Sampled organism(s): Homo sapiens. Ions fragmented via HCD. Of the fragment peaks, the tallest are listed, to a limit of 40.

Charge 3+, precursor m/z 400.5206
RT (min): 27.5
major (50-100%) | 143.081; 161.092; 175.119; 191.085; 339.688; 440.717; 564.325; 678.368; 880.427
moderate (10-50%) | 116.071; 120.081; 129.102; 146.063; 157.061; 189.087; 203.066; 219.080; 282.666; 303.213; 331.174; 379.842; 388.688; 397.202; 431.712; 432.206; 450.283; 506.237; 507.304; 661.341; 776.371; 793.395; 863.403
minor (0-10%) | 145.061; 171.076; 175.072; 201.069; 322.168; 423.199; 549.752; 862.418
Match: TSMSDNGGFKR (0.99)
Modifications: none | Molecular formula: C48H78N16O18S | Error: -0.1 ppm | Intensity explained: 83% | Bond coverage: 10 of 10 | Species: Homo sapiens | Neutral mass: 1198.540 Da | Order taken from the database: none
Interpreted peaks: y1 = 175.119 | y2 = 303.213 | y3 = 450.283 | y4 = 507.304 | y5 = 564.325 | y5^2 = 282.666 | y6 = 678.368 | y6^2 = 339.688 | y7 = 793.395 | y7^2 = 397.202 | y8 = 880.427 | y8^2 = 440.717 | y9^2 = 506.237 | y10^2 = 549.752 | b2 = 189.087 | y6-NH3 = 661.341 | y6-NH3^2 = 331.174 | y7-NH3 = 776.371 | y7-NH3^2 = 388.688 | y8-H2O = 862.418 | y8-NH3 = 863.403 | y8-H2O^2 = 431.712 | y8-NH3^2 = 432.206 | b2-H2O = 171.076 | a2 = 161.092 | SD-CO internal = 175.072 | SM-CO internal = 191.085 | SM-H2O internal = 201.069 | SD internal = 203.066 | SM internal = 219.080 | immonium F = 120.081